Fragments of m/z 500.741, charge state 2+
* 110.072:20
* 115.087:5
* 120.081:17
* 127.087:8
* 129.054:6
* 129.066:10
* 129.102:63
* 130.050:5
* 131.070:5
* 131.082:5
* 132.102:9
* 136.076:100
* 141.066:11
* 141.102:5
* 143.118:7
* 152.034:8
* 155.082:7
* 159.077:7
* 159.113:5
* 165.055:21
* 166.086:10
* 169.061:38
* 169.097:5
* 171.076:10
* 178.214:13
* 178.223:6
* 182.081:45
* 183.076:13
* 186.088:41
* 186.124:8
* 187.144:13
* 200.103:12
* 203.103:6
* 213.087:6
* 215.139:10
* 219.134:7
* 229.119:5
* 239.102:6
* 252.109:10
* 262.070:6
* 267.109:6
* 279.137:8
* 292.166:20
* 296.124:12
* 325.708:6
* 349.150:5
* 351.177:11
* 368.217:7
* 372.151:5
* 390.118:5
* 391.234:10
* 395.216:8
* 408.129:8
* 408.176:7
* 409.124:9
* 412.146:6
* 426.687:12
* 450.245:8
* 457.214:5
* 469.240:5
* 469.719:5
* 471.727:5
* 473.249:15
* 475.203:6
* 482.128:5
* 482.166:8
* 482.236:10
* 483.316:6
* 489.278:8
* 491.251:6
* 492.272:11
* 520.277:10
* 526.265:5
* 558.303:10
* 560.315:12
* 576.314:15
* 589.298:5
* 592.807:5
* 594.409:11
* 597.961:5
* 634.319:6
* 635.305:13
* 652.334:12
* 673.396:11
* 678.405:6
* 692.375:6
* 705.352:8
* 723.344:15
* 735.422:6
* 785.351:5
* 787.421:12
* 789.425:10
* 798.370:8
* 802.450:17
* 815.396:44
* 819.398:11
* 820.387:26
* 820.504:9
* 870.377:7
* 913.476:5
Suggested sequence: GQYKVENY - fairly confident
Modifications: none | Elemental formula: C45H65N11O15 | Calculated mass: 999.4662 Da | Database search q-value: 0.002 | Protein: E3 ubiquitin-protein ligase XIAP (XIAP, P98170) | Precursor neutral mass: 999.467 Da
Fragment ions:
  136.076 Imm-Y
  169.061 b_2-NH3
  182.081 y_1
  186.088 b_2
  296.124 y_2
  349.150 b_3
  391.234 YKV internal
  520.277 YKVE internal
  558.303 b_5-H2O
  576.314 b_5
  634.319 y_5-H2O
  635.305 y_5-NH3
  652.334 y_5
  705.352 b_6
  798.370 y_6-NH3
  815.396 y_6
  819.398 b_7

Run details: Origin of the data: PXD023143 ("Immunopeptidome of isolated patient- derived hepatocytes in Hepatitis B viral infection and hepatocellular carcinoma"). Origin (species): Homo sapiens. Conditions of this sample: extract: HLA-I bound peptides (immunoprecipitation). The samples were not digested with a protease. Spectra from Orbitrap Fusion Lumos, fragmentation method HCD.